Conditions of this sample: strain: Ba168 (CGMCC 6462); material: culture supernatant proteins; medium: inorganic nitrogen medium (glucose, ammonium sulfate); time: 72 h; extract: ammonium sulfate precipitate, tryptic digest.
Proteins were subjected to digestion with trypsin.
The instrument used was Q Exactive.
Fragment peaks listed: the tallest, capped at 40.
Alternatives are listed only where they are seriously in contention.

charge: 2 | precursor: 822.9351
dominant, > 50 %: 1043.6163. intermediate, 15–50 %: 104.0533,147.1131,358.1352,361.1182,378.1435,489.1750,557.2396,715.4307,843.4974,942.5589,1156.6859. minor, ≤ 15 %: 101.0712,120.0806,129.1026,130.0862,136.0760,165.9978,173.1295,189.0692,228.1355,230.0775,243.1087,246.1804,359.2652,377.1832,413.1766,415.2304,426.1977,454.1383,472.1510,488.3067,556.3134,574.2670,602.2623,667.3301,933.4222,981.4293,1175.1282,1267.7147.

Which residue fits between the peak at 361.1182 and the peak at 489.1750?
Subtraction gives 128.0568, which matches the residue mass of glutamine (Q) (128.0586).

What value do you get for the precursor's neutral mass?
First m/z − 1.00728, then × 2: 1643.856 Da.

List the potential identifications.
MGGDQITVQNLEIVK (confidence 99%)

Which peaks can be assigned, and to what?
imm Q (101.0712), imm M (104.0533), y1-H2O+ (129.1026), y1-NH3+ (130.0862), y1+ (147.1131), b2+ (189.0692), VQ internal (228.1355), GGD internal (230.0775), QN internal (243.1087), y2+ (246.1804), GGDQ internal (358.1352), y3+ (359.2652), b4+ (361.1182), b5-NH3+ (472.1510), y4+ (488.3067), b5+ (489.1750), a6+ (574.2670), b6+ (602.2623), y6+ (715.4307), y7+ (843.4974), y8+ (942.5589), y9+ (1043.6163), y10+ (1156.6859), y11-NH3+ (1267.7147)

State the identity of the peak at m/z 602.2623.
m/z 602.2623 is assigned as b6+, that is, the first 6 residues (MGGDQI), charge 1+.

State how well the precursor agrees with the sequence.
Computed m/z 822.9349, giving +0.2 ppm error.